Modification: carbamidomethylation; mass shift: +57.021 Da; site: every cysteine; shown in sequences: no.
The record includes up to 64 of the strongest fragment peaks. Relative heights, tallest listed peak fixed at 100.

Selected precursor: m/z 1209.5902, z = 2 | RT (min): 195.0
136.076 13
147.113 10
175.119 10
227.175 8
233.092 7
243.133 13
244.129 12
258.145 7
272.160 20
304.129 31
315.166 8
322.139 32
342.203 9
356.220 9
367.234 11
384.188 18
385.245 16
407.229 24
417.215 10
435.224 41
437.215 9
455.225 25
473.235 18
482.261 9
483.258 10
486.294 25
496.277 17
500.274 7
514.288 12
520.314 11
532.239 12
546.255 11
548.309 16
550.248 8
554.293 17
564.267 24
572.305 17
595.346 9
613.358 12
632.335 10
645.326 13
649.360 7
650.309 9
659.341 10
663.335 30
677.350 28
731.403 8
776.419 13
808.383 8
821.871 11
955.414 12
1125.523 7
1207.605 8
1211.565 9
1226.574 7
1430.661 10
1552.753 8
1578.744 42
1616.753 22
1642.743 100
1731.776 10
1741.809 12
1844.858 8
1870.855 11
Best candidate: YSALIEVPDGFTAVM(+15.99)SASTWEK
Reliability: good
Modifications: oxidation on M15
Chemical formula: C109H164N24O36S
Monoisotopic mass: 2417.1461 Da
Share of listed intensity explained: 58%
Bond coverage: 12 of 21
Protein's organism: Homo sapiens
Measured neutral mass: 2417.166 Da
Identified fragments:
147.113  y1
650.309  y5
808.383  y7
955.414  y8
1125.523  y10
1226.574  y11
1430.661  y13
1642.743  y15
821.871  y15++
1741.809  y16
1870.855  y17
322.139  b3
435.224  b4
548.309  b5
677.350  b6
776.419  b7
258.145  y2-H2O
546.255  y4-NH3
1578.744  y15-CH4SO
233.092  b2-H2O
304.129  b3-H2O
417.215  b4-H2O
659.341  b6-H2O
407.229  a4
520.314  a5
649.360  a6
227.175  internal-LI
243.133  internal-IE
272.160  internal-SAL
342.203  internal-IEV
356.220  internal-LIE
385.245  internal-SALI
136.076  imm Y

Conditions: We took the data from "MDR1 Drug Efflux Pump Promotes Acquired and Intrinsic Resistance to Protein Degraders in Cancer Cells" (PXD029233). Derived from Homo sapiens. Conditions of this sample: strain: SUM159; material: cancer cells; resistance: MZ1-resistant; extract: total proteome. The enzyme used for digestion was trypsin. Fragmentation by HCD.